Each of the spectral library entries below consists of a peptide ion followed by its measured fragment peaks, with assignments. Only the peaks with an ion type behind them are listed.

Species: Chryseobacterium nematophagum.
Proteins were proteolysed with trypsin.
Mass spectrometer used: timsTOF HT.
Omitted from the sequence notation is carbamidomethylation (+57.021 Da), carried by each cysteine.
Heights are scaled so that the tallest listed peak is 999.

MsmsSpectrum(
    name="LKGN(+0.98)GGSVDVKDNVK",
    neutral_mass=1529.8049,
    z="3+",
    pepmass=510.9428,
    peak_mz=np.array([1417.736, 1289.637, 817.438, 702.410, 645.329, 616.811, 615.313, 559.301, 457.243, 409.221, 242.188]),
    RelativeIntensity=np.array([873, 999, 577, 151, 347, 140, 143, 179, 140, 199, 210]),
    ann=["y14", "y13", "y7", "y6", "y13++", "y12++", "b7", "y11++", "y4-H2O", "y7++", "b2"]
)
Confidence: 0.98